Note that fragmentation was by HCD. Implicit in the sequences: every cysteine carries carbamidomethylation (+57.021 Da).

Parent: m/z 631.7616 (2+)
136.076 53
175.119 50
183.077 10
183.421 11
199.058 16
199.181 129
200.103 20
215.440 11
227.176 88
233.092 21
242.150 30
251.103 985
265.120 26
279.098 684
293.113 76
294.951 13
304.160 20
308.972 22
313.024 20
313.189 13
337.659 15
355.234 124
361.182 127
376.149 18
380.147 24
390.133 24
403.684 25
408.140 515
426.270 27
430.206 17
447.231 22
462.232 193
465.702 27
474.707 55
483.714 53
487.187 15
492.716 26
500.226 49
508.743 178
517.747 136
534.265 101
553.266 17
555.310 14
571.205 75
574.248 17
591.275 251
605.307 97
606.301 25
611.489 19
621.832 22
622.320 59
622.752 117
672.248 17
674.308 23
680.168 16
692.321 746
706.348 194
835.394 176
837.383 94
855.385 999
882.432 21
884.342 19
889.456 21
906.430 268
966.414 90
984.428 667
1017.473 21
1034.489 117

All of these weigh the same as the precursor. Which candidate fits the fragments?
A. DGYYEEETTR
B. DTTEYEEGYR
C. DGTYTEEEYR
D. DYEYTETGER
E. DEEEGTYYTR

Chosen: D (DYEYTETGER). The number of matched b and y ions is 2 for A, 2 for B, 2 for C, 14 for D and 2 for E.

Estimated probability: 0.99
Identified fragments: {"imm. Y": 136.076, "y1": 175.119, "a2": 251.103, "int. YT": 265.120, "b2": 279.098, "int. YE": 293.113, "y2": 304.160, "y6-H2O++": 337.659, "y3": 361.182, "a3": 380.147, "b3-H2O": 390.133, "b3": 408.140, "y4": 462.232, "y8-H2O++": 483.714, "y8++": 492.716, "b4": 571.205, "y9++": 574.248, "y5": 591.275, "precursor-H2O++": 622.752, "b5": 672.248, "y6-H2O": 674.308, "y6": 692.321, "y7-H2O": 837.383, "y7": 855.385, "b7-H2O": 884.342, "y8-H2O": 966.414, "y8": 984.428}